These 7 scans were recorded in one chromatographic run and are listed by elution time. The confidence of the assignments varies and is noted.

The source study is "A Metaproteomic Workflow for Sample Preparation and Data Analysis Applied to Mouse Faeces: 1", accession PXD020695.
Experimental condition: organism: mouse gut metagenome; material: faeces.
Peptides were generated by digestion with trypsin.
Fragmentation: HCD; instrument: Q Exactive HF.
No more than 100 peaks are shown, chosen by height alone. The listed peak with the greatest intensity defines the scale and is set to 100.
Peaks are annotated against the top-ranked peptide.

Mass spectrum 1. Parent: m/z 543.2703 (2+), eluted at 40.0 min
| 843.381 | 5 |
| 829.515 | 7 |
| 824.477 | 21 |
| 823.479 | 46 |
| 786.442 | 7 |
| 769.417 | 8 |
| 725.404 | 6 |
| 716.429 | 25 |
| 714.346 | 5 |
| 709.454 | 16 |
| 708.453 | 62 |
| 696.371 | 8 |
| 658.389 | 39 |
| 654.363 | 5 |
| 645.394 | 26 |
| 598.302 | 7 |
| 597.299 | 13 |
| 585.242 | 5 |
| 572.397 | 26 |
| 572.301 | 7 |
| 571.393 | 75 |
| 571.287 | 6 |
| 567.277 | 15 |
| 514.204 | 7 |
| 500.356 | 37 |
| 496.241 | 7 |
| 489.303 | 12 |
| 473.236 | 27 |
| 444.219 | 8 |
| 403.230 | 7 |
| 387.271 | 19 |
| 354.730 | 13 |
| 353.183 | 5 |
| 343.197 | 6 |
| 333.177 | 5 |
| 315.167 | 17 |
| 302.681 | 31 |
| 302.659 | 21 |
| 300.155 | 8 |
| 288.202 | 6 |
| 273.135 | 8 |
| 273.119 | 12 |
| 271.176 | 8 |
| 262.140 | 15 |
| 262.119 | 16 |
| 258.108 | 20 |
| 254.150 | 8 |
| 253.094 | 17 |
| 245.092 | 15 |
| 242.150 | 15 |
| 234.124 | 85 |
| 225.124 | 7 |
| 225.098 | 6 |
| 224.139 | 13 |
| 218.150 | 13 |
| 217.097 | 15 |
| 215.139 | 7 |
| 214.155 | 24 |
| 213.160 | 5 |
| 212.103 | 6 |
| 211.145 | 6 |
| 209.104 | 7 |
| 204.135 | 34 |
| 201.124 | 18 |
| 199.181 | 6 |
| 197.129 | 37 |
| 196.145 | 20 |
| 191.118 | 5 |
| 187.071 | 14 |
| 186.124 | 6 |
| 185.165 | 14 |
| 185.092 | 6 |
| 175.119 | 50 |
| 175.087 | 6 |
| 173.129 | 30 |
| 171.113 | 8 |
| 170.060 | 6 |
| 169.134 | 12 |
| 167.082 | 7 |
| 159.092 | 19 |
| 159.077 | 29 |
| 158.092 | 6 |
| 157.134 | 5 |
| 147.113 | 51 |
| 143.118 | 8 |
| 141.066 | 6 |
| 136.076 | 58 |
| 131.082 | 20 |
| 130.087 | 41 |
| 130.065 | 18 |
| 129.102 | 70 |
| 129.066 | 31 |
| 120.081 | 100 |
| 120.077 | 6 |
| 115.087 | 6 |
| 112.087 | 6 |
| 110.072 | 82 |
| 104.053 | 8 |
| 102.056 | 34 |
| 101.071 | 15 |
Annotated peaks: y1 +K at 147.113; y2 +G at 204.135; y3 +E at 333.177; y4 +Y at 496.241; y5 +A at 567.277; y6 +F at 714.346; y7 +E at 843.381; b2 +QI at 242.150; y1-H2O at 129.102; y1-NH3 at 130.087; y2-H2O at 186.124; y3-H2O at 315.167; b2-H2O at 224.139; b2-NH3 at 225.124; b3-H2O at 353.183; b5-H2O at 571.287; a1 at 101.071; a2 at 214.155; a3 at 343.197; immonium E at 102.056; immonium F at 120.081; immonium Y at 136.076
Suggested sequence: QIEFAYEGK isolated at M+1
Match confidence: 0.99
Explained intensity: 28% | Order not shown by the fragments: Q1-I2

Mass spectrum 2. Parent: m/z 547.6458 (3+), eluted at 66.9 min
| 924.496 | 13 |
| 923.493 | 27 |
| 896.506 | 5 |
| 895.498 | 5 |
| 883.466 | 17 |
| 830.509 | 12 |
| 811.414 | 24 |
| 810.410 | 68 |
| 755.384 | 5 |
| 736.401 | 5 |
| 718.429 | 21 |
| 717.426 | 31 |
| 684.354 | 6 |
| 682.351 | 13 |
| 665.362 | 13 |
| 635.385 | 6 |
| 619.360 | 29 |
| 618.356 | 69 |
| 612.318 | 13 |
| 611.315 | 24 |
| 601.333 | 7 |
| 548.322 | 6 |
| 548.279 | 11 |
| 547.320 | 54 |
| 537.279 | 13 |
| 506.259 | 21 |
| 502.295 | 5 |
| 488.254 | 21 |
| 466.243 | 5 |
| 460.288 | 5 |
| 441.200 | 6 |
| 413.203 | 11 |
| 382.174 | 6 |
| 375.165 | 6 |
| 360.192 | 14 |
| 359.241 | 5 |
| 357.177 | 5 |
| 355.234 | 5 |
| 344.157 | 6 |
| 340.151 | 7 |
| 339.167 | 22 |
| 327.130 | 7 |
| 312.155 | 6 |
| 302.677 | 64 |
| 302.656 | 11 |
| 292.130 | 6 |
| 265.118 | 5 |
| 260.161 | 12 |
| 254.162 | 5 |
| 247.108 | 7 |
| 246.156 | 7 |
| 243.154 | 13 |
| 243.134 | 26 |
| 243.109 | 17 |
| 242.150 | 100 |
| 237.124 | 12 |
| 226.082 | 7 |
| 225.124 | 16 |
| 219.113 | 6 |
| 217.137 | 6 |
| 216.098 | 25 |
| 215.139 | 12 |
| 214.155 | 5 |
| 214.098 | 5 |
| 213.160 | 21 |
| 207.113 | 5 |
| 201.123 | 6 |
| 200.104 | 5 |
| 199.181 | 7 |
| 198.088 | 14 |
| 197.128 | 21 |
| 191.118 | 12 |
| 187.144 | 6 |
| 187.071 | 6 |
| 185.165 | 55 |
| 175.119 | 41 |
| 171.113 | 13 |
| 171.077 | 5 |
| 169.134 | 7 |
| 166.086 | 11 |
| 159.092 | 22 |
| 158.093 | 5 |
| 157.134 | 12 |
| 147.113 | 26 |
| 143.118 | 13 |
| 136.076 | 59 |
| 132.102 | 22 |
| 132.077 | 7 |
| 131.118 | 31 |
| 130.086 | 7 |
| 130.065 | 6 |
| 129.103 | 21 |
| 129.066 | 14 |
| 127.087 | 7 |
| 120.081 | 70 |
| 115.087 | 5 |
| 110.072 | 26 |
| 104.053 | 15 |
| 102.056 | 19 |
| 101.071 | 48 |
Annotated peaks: y1 +R at 175.119; y2 +A at 246.156; y3 +I at 359.241; y4 +T at 460.288; y6 +AS at 618.356; y7 +V at 717.426; y8 +I at 830.509; b2 +RP at 254.162; b5 +ELD at 611.315; b6 +A at 682.351; b7 +Q at 810.410; b8 +I at 923.493; y1-NH3 at 158.093; y6-NH3 at 601.333; a8 at 895.498; immonium Q at 101.071; immonium E at 102.056; b5 isotope at 612.318; y6 isotope at 619.360; y7 isotope at 718.429; b7 isotope at 811.414; a8 isotope at 896.506; b8 isotope at 924.496
Suggested sequence: RPELDAQIVASTIAR isolated at M+1
Match confidence: 0.99
Explained intensity: 29% | Order not shown by the fragments: R1-P2, E3-D5, A10-S11

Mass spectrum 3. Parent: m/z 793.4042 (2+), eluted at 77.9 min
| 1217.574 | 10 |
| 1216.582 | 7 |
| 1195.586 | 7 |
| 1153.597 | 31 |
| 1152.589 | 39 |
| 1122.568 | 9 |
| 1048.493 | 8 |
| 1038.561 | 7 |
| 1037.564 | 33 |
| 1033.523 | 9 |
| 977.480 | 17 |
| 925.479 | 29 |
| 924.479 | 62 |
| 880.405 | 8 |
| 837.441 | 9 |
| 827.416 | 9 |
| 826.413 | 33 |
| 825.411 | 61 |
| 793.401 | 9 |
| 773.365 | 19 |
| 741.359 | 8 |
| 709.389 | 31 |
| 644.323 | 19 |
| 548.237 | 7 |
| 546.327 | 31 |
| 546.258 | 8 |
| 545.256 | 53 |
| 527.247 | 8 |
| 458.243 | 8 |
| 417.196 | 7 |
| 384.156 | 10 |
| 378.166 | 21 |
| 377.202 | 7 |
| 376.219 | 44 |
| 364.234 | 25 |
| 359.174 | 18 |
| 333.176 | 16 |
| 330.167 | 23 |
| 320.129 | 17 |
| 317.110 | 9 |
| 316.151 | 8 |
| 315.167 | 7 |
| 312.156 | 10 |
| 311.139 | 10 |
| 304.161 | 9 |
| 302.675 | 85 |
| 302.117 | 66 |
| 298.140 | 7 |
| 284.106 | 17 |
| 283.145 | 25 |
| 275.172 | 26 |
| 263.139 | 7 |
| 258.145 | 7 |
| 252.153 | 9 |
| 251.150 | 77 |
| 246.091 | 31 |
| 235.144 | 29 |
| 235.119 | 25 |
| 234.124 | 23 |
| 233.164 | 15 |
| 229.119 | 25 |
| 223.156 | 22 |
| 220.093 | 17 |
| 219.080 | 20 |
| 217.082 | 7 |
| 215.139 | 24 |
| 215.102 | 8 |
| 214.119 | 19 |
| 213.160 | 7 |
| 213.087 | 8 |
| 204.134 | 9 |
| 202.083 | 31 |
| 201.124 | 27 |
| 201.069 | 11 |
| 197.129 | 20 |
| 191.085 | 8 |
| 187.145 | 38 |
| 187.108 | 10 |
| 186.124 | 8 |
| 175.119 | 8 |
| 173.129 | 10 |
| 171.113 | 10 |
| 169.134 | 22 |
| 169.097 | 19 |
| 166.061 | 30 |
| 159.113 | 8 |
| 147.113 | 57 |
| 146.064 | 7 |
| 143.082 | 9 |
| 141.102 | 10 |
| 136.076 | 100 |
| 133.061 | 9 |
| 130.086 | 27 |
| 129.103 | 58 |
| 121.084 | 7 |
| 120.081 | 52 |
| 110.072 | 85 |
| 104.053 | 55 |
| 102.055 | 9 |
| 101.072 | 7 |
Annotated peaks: y1 +K at 147.113; y3 +GA at 275.172; y4 +T at 376.219; y6 +GI at 546.327; y7 +Y at 709.389; y8 +Q at 837.441; y9 +S at 924.479; y10 +L at 1037.564; y11 +D at 1152.589; b2 +MS at 219.080; b3 +T at 320.129; b5 +ID at 548.237; y1-H2O at 129.103; y1-NH3 at 130.086; y2-NH3 at 201.124; y3-NH3 at 258.145; b2-H2O at 201.069; b3-H2O at 302.117; a2 at 191.085; internal DLS-H2O at 298.140; internal TID-H2O at 312.156; internal DLS at 316.151; internal TID at 330.167; internal STID at 417.196; immonium Q at 101.072; immonium M at 104.053; immonium Y at 136.076; y9 isotope at 925.479; y10 isotope at 1038.561; y11 isotope at 1153.597
Suggested sequence: MSTIDLSQYGITGAK isolated at M+1
Match confidence: 0.99
Explained intensity: 39% | Order not shown by the fragments: M1-S2, G10-I11, G13-A14

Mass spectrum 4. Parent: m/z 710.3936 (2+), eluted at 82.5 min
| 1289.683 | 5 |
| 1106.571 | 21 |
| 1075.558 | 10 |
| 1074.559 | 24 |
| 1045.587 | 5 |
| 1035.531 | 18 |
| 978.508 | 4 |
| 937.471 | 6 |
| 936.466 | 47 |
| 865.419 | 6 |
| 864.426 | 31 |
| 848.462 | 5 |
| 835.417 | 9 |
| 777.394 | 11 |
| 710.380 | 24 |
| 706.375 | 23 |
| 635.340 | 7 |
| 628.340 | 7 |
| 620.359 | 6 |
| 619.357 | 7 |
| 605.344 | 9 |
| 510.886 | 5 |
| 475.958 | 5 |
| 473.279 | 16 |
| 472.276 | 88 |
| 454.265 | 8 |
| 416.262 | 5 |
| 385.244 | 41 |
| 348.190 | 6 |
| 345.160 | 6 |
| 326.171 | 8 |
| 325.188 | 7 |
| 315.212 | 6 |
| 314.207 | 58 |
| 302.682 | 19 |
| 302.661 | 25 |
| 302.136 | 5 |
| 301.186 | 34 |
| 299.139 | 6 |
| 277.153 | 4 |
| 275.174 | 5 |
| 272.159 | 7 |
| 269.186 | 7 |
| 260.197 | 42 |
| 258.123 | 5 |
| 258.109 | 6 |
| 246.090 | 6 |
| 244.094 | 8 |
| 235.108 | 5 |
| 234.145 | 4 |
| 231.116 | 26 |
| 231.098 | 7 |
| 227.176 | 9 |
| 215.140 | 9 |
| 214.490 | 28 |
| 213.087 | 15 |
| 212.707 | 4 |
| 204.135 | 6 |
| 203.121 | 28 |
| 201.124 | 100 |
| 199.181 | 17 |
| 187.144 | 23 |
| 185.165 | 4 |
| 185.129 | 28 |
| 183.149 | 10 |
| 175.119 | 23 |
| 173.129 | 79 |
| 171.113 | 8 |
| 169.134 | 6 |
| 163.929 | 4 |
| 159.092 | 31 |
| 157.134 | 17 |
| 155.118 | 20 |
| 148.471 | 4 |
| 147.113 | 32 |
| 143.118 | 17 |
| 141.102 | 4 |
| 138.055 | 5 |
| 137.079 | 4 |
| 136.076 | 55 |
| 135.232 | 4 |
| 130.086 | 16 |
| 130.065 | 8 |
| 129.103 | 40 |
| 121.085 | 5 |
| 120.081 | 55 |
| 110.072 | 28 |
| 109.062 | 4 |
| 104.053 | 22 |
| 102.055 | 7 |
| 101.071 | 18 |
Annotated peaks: y1 +K at 147.113; y2 +L at 260.197; y4 +PD at 472.276; y5 +Y at 635.340; y6 +A at 706.375; y8 +SE[Methyl] at 936.466; y9 +V at 1035.531; y10 +A at 1106.571; b2 +SL at 201.124; b3 +L at 314.207; b4 +A at 385.244; y1-H2O at 129.103; y1-NH3 at 130.086; y4-H2O at 454.265; a2 at 173.129; internal AV-CO at 143.118; internal LA-CO at 157.134; internal AV at 171.113; internal LA at 185.129; internal LL-CO at 199.181; internal PD at 213.087; internal LL at 227.176; internal SE[Methyl] at 231.098; internal AY at 235.108; internal SE[Methyl]A at 302.136; internal PDL at 326.171; immonium Y at 136.076; immonium Y isotope at 137.079; b3 isotope at 315.212; y4 isotope at 473.279; y8 isotope at 937.471
Suggested sequence: SLLAVSE[Methyl]AYPDLK
Match confidence: 0.70
Not ruled out: something unlisted, probability 0.30

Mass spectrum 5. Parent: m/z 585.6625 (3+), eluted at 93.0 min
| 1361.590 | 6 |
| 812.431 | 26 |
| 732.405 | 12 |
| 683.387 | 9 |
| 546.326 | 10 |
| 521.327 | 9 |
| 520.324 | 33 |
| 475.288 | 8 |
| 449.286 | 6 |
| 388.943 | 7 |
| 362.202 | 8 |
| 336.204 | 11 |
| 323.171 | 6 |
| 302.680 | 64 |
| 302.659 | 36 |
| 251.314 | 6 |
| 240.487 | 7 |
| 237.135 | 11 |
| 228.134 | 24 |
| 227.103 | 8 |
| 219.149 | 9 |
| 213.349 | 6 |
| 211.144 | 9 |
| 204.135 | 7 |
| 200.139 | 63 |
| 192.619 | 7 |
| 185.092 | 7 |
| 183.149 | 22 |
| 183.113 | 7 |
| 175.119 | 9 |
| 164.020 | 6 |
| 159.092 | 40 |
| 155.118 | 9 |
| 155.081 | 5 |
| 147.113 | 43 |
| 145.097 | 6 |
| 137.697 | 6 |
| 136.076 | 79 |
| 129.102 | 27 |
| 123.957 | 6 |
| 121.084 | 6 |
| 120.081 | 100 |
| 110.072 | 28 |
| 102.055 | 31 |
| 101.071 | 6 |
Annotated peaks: y1 +K at 147.113; y2 +G at 204.135; y4 +GT at 362.202; y5 +I at 475.288; y6 +A at 546.326; y7 +W at 732.405; b2 +HV at 237.135; b3 +V at 336.204; b4 +I at 449.286; b5 +A at 520.324; b6 +Y at 683.387; b7 +E at 812.431; y1-H2O at 129.102; immonium E at 102.055; immonium H at 110.072; immonium Y at 136.076; immonium W at 159.092; b5 isotope at 521.327
Suggested sequence: HVVIAYEPLWAIGTGK isolated at M+1
Match confidence: 0.99
Explained intensity: 47% | Order not shown by the fragments: H1-V2, P8-L9, G13-T14

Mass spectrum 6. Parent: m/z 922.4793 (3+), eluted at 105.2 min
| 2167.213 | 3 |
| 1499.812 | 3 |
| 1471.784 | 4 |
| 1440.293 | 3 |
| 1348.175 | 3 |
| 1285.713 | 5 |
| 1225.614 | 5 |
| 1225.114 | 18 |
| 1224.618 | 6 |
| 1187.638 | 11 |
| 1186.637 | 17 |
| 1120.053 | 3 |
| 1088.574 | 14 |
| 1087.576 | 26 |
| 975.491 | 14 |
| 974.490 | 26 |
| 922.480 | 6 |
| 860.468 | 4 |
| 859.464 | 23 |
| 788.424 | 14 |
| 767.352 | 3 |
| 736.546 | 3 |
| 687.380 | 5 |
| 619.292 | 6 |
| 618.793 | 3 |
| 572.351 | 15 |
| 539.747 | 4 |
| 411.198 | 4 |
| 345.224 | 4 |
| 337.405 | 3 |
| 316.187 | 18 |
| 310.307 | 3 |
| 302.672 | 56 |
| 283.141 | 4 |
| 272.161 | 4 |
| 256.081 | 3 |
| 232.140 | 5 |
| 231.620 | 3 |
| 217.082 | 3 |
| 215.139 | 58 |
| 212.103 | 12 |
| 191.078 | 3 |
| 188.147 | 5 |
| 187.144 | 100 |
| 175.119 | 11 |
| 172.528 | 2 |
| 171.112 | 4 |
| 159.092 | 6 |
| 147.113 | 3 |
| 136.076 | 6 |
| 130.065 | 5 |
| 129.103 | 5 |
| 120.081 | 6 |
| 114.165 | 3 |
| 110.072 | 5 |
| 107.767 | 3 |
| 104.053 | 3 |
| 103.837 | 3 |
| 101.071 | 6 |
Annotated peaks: y1 +R at 175.119; y2 +G at 232.140; y3 +L at 345.224; y5 +QV at 572.351; y6 +D at 687.380; y7 +T at 788.424; y8 +A at 859.464; y9 +D at 974.490; y10 +I at 1087.576; y11 +V at 1186.637; y12 +V at 1285.713; y13 +W at 1471.784; y22 2+ at 1224.618; b2 +TI at 215.139; b3 +T at 316.187; a2 at 187.144; internal LG at 171.112; internal PN at 212.103; internal TD at 217.082; internal PNA at 283.141; internal PNAQ at 411.198; immonium Q at 101.071; immonium H at 110.072; immonium W at 159.092; a2 isotope at 188.147; y8 isotope at 860.468; y9 isotope at 975.491; y10 isotope at 1088.574; y11 isotope at 1187.638; y22 2+ isotope at 1225.114; y22 2+ 2nd isotope at 1225.614
Suggested sequence: TITPNAQSVEHNWVVIDATDQVLGR isolated at M+2
Match confidence: 0.90
Explained intensity: 75% | Order not shown by the fragments: T1-I2, P4-N12, Q21-V22

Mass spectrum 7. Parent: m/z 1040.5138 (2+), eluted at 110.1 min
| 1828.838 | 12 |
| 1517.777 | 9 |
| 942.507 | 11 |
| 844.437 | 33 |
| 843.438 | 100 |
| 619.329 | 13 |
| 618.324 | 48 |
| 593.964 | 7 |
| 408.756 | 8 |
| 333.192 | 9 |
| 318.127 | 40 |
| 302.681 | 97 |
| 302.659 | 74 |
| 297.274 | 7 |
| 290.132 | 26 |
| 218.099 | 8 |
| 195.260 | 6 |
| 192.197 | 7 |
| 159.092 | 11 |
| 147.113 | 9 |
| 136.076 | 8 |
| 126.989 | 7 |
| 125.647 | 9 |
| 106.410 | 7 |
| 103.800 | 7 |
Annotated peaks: y1 +K at 147.113; y2 +W at 333.192; y5 +PST at 618.324; y8 +PGA at 843.438; y9 +V at 942.507; b2 +WM at 318.127; a2 at 290.132; immonium W at 159.092; y5 isotope at 619.329; y8 isotope at 844.437
Suggested sequence: WMLFDGGTQTVPGAPSTWK isolated at M+1
Match confidence: 0.90
Explained intensity: 52% | Order not shown by the fragments: W1-M2, L3-T10, P12-A14, P15-T17